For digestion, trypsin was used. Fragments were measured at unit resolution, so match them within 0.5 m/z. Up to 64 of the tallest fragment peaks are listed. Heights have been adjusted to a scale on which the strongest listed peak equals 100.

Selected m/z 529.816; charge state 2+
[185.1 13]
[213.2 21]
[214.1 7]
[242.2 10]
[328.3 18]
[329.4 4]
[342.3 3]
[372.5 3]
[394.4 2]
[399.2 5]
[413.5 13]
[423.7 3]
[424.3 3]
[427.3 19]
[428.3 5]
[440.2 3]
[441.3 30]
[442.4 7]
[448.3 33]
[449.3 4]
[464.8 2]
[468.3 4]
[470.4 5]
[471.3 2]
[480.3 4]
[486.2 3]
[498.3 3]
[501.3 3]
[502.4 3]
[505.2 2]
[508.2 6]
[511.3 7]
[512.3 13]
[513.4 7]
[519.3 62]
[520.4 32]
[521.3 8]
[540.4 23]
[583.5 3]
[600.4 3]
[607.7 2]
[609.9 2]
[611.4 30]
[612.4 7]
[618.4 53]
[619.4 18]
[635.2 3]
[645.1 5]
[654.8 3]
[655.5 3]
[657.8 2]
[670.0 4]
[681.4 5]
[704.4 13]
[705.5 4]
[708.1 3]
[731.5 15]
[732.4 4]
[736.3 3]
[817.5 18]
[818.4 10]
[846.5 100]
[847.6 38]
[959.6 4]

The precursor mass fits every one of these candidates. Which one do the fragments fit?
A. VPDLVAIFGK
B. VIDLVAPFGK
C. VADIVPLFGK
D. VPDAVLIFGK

B, peptide VIDLVAPFGK.

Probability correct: 99%
Fragment matches: 846.5 is y_8, 519.3 is y_5, 618.4 is y_6, 847.6 is y_8 isotope, 448.3 is y_4, 441.3 is b_4, 611.4 is b_6, 540.4 is b_5, 213.2 is b_2, 328.3 is b_3, 619.4 is y_6 isotope, 731.5 is y_7, 185.1 is a_2, 512.3 is a_5, 612.4 is b_6 isotope, 442.4 is b_4 isotope, 449.3 is y_4 isotope, 732.4 is y_7 isotope, 480.3 is y_9 2+, 959.6 is y_9, 501.3 is y_5-H2O, 600.4 is y_6-H2O